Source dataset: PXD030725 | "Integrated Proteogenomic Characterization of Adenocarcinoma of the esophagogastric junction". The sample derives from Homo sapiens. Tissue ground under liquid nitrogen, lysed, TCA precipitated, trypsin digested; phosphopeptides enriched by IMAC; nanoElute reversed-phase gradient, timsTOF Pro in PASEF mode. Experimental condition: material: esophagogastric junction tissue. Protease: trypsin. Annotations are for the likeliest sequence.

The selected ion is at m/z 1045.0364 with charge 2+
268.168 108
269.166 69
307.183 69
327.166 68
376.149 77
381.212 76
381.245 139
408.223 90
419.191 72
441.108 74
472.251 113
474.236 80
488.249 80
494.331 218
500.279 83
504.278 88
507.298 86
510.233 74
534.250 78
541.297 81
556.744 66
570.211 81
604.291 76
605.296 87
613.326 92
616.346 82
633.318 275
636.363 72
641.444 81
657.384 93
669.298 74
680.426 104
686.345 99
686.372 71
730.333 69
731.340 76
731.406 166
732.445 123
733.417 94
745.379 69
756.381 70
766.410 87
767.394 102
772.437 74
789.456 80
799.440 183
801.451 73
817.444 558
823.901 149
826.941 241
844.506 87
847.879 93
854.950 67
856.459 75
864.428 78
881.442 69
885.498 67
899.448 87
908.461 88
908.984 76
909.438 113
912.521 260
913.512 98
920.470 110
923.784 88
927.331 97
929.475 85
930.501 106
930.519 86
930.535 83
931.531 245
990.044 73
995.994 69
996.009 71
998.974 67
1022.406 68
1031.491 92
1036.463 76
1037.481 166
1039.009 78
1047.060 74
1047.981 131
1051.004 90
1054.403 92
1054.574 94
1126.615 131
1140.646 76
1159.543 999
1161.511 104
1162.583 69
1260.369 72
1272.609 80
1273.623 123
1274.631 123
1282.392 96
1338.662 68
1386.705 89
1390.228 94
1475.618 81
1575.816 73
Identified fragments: 730.33 -> y5 | 1159.54 -> y9 | 1272.61 -> y10 +I | 826.94 -> y14^2 | 908.46 -> y15^2 +Y | 534.25 -> b5 | 633.32 -> b6 +V | 817.44 -> b8 +AL | 930.54 -> b9 +I | 899.45 -> y15-H2O^2 | 419.19 -> b4-H2O | 686.35 -> b7-H2O | 799.44 -> b8-H2O | 912.52 -> b9-H2O | 381.25 -> PVAL internal | 494.33 -> PVALI internal | 1273.62 -> y10+i | 1274.63 -> y10+2i
Sequence: VSSYPVALIPGQFQEYYK
How sure: probable, 90%
PTMs: none | Share of listed intensity explained: 34% | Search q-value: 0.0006 | From protein: PHD finger protein 10 (PHF10, Q8WUB8) | Position in protein: 250-267 | Taxon: Homo sapiens | Order not fixed by the main ion series: V1-S3, A7-L8, P10-F13, Q14-K18